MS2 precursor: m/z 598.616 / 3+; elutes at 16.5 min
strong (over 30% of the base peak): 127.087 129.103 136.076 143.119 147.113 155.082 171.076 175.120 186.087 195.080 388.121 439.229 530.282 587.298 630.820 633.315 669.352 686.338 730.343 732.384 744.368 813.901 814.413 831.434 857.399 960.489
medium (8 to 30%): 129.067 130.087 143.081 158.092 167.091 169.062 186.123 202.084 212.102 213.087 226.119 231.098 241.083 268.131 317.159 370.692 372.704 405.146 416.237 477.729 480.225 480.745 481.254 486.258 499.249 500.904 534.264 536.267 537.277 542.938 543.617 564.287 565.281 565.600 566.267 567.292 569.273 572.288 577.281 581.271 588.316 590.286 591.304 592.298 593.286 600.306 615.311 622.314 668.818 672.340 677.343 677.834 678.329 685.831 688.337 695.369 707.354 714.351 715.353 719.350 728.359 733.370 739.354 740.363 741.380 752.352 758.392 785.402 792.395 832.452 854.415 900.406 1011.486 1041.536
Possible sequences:
#1 EEM(ox)QSNVEVVH(cam)TYR	highly likely, 90%
Chemical formula: C74H116N22O28S; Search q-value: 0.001; Protein match: Protein NDRG1 (NDRG1, Q92597); Position in protein: 199-212; Organism: Homo sapiens; Precursor neutral mass: 1792.826 Da; Order not fixed by the main ion series: E1-Q4, T12-Y13
Explained peaks:
175.120 y1 +R
439.229 y3 +TY
633.315 y4 +H(cam)
317.159 y4^2+
732.384 y5 +V
831.434 y6 +V
960.489 y7 +E
480.745 y7^2+
530.282 y8^2+ +V
587.298 y9^2+ +N
630.820 y10^2+ +S
158.092 y1-NH3
615.311 y4-H2O
715.353 y5-NH3
814.413 y6-NH3
1041.536 y8-H2O
622.314 y10-NH3^2+
685.831 y11-H2O^2+
686.338 y11-NH3^2+
241.083 b2-H2O
388.121 b3-H2O
231.098 a2
405.146 internal-EM(ox)Q
136.076 Y immonium

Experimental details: Species: Homo sapiens. The protease used was trypsin. MS2 spectra: HCD, acquired on Q Exactive HF.